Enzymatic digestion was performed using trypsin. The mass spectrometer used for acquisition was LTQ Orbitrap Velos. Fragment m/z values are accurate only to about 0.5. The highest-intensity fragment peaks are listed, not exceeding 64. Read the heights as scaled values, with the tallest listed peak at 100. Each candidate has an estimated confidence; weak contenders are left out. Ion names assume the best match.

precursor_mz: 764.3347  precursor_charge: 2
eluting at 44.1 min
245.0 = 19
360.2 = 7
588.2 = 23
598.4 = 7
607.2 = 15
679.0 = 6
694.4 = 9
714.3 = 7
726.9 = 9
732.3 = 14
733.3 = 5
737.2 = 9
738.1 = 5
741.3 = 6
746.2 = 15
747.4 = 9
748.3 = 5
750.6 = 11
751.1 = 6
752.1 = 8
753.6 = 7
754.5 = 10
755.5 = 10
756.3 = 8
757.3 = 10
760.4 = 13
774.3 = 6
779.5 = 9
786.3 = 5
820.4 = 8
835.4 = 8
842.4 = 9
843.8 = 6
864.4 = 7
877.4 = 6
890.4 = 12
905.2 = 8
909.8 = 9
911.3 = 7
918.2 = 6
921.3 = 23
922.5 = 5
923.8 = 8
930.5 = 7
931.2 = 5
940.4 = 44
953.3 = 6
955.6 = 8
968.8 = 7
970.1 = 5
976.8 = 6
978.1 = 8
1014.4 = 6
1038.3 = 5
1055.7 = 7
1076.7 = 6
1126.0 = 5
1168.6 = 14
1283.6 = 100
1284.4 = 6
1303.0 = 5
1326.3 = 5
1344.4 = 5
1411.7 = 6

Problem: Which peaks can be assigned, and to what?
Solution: {"245.0": "y2", "360.2": "y3", "588.2": "y5", "607.2": "b5", "737.2": "b6-NH3", "738.1": "b6-NH3 13C", "774.3": "y6", "921.3": "y7", "940.4": "b7", "1168.6": "b9", "1283.6": "b10", "1284.4": "b10 13C"}

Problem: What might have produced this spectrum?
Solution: DKFSEFWDLDPE
Chance of being right: 0.99

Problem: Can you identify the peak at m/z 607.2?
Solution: mz=607.2; ion=b5; description=the first 5 residues (DKFSE), charge 1+